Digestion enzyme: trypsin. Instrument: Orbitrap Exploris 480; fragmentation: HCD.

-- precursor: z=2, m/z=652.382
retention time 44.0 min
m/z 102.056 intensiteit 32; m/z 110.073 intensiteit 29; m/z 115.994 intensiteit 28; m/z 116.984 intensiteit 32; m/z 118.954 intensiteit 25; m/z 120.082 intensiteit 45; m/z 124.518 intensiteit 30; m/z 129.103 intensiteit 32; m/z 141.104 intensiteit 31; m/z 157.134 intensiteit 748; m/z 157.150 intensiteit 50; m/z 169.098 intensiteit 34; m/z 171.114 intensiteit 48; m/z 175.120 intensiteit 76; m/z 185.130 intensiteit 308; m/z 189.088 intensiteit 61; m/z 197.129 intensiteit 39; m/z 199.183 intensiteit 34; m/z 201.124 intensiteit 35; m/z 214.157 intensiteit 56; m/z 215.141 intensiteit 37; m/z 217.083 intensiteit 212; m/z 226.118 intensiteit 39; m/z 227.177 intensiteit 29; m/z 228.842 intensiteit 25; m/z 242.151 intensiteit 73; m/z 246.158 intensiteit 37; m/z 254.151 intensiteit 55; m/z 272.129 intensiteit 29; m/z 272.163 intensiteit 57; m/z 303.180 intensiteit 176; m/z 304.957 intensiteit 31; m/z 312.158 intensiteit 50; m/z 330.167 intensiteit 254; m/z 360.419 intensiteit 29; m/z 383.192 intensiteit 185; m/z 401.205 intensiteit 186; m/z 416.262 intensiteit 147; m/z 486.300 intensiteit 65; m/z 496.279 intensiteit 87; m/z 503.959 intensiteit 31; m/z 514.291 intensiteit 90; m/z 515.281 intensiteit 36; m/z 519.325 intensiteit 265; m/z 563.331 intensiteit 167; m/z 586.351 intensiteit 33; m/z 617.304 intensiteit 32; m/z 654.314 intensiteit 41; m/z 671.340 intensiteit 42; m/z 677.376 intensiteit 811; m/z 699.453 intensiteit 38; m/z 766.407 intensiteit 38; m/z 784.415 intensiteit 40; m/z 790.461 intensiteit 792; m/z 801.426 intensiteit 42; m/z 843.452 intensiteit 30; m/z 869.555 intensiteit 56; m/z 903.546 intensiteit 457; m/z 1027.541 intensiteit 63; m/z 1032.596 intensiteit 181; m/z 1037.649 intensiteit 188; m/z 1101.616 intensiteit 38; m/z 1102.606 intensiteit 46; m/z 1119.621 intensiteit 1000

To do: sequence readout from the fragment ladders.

Precursor: m/z 652.382; charge: 2+; neutral mass: 1302.749 Da.

y ions in order from the C-terminus, measured from water plus a proton (19.018):
y1 175.120: +156.102 = R
y2 246.158: +71.038 = A
y3 303.180: +57.022 = G
y4 416.262: +113.082 = L/I
y5 563.331: +147.069 = F
y6 677.376: +114.045 = N
y7 790.461: +113.085 = L/I
y8 903.546: +113.085 = L/I
y9 1032.596: +129.050 = E
y10 1119.621: +87.025 = S
What remains between the final y ion and the whole peptide (MH+)? 184.14 = a gap, perhaps A + L/I

Starting from a proton (1.007), the b series reads from the N-terminus:
b2 185.130: +184.123 = a gap, perhaps A + L/I
b3 272.163: +87.033 = S
b4 401.205: +129.042 = E
b5 514.291: +113.086 = L/I

Reading, N- to C-terminus: <gap 184.123>SELLNFLGAR (unresolved stretches are given as masses). Any L could be I.

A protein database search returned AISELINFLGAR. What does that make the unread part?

AI weighs 184.121, for the gap of 184.123.
The peptide's calculated mass is 1302.730 Da.

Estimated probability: 90%
Annotated peaks:
m/z 175.120: y1
m/z 246.158: y2
m/z 303.180: y3
m/z 416.262: y4
m/z 563.331: y5
m/z 677.376: y6
m/z 790.461: y7
m/z 903.546: y8
m/z 1032.596: y9
m/z 1119.621: y10
m/z 185.130: b2
m/z 272.163: b3
m/z 401.205: b4
m/z 514.291: b5
m/z 1101.616: y10-H2O
m/z 1102.606: y10-NH3
m/z 254.151: b3-H2O
m/z 383.192: b4-H2O
m/z 496.279: b5-H2O
m/z 157.134: a2
m/z 171.114: int. LG
m/z 189.088: int. SE-CO
m/z 199.183: int. LI-CO
m/z 201.124: int. IS
m/z 217.083: int. SE
m/z 227.177: int. LI
m/z 242.151: int. LGA
m/z 312.158: int. ISE-H2O
m/z 330.167: int. ISE
m/z 102.056: imm. E
m/z 120.082: imm. F